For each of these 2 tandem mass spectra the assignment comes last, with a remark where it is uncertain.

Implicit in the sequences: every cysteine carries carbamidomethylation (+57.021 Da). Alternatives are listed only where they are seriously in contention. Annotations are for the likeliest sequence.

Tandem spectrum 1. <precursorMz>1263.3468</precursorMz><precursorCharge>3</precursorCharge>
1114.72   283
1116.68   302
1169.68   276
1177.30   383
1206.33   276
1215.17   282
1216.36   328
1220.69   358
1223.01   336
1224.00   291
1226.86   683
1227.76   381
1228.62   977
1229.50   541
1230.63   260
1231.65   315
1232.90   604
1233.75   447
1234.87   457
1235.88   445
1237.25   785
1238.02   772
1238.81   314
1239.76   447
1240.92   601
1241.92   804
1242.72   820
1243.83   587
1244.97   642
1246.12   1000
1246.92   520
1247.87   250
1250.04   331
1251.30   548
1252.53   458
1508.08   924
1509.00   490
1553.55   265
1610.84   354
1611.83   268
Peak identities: 1114.72 (y9), 1242.72 (y10), 1610.84 (y14), 1226.86 (y22++), 1553.55 (y28++), 1216.36 (b23++), 1243.83 (y10 M+1), 1611.83 (y14 M+1)
Possible sequences:
1. VYSPHVLNLTLVDLPGMTKVPVGDQPPDIEFQIR, probability 0.60

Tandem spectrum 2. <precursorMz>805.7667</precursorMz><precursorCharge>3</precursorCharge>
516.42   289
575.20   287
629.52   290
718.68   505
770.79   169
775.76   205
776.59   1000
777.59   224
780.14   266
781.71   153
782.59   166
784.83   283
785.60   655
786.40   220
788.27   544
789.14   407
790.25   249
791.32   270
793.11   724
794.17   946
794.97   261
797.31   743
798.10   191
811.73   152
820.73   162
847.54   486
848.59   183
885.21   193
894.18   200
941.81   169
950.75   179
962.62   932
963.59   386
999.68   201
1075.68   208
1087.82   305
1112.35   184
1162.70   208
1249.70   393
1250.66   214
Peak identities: 516.42 (y4), 629.52 (y5), 776.59 (y6), 847.54 (y7), 962.62 (y8), 1075.68 (y9), 1162.70 (y10), 1249.70 (y11), 797.31 (y14++), 1087.82 (y20++), 784.83 (b15++), 820.73 (b16++), 894.18 (b17++), 950.75 (b18++), 718.68 (b14-H2O++), 811.73 (b16-H2O++), 885.21 (b17-H2O++), 941.81 (b18-H2O++), 1112.35 (b21-H2O++), 777.59 (y6 M+1), 848.59 (y7 M+1), 963.59 (y8 M+1), 1250.66 (y11 M+1)
Possible sequences:
1. QLGPGKKNDEVSSLDAFLDLIR, probability 0.90

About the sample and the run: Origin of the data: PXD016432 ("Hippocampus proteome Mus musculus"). Source organism: Mus musculus. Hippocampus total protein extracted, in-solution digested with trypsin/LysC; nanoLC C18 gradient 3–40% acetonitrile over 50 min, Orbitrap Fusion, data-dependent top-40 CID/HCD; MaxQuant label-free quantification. Enzymatic digestion was performed using trypsin. The measurements used Orbitrap Fusion ETD as the mass spectrometer and CID for fragmentation. MS2 resolution: low (0.5 m/z tolerance).